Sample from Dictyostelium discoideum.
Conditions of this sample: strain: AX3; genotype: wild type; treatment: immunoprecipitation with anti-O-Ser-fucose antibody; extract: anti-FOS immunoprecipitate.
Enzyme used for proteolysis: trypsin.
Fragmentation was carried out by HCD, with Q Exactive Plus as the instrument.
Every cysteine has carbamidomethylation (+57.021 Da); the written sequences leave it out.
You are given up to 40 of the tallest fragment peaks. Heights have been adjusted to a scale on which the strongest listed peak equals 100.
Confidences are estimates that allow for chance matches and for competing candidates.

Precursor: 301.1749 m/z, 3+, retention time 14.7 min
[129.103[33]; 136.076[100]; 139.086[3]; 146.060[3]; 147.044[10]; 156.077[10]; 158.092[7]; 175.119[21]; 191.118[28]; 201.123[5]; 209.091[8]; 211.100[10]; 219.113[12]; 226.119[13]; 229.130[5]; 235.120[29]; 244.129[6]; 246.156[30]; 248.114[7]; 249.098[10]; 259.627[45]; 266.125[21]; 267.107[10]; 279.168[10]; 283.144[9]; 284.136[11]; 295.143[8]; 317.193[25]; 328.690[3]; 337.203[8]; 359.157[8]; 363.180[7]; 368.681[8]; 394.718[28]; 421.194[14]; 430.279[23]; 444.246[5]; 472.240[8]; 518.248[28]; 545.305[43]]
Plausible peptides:
1) LDKDLAAR - firm
Chemical formula: C38H68N12O13; Monoisotopic mass: 900.5029 Da; Backbone bonds with an ion: 7 of 7; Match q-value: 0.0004; Source protein: Small ribosomal subunit protein eS12 (rps12, Q54PX9); Protein positions: 99-106; Species: Dictyostelium discoideum; Neutral mass: 900.503 Da; Order taken from the database: none
What each peak is:
y1-NH3: 158.092
y1: 175.119
a2: 201.123
y2-NH3: 229.130
y2: 246.156
y3: 317.193
y6^2: 337.203
int DKD: 359.157
y7^2: 394.718
y4: 430.279
a4: 444.246
b4: 472.240
y5: 545.305